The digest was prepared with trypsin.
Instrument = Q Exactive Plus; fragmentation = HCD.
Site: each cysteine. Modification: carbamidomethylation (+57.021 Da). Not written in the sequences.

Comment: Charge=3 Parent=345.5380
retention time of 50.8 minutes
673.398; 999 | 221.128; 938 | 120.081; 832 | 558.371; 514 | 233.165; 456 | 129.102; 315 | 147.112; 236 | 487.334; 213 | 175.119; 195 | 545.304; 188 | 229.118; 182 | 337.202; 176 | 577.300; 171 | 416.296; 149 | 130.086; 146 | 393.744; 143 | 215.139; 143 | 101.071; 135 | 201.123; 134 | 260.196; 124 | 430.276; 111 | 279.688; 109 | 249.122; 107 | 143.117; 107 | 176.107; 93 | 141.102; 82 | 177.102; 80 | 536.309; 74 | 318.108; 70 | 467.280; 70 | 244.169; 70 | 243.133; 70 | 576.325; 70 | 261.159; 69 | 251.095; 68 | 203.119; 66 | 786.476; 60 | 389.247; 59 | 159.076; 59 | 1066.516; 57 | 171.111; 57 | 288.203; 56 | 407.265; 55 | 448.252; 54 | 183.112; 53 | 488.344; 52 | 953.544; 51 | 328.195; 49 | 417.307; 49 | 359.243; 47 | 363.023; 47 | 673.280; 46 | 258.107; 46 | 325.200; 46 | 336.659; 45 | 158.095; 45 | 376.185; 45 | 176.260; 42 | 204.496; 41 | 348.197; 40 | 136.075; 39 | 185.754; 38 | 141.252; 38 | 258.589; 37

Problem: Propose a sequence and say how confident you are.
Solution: TFIDAAIRK [firm]

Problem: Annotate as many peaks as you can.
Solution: y6 (673.398); a2 (221.128); immonium F (120.081); y5 (558.371); FI-CO internal (233.165); y1-H2O (129.102); y1 (147.112); y4 (487.334); ID internal (229.118); y6(2+) (337.202); y3 (416.296); y1-NH3 (130.086); y7(2+) (393.744); ID-CO internal (201.123); y5(2+) (279.688); b2 (249.122); y8(2+) (467.280); y4(2+) (244.169); FI internal (261.159); y7 (786.476); y6-H2O(2+) (328.195); DAA internal (258.107); FID internal (376.185)

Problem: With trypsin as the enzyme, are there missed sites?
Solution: The missed-cleavage count is 1, with no cut after R8.

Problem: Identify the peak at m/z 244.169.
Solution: m/z 244.169 is y4(2+): the last 4 residues (AIRK), charge 2+.

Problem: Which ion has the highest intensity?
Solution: m/z 673.398 is identified as y6, representing the last 6 residues (DAAIRK), charge 1+.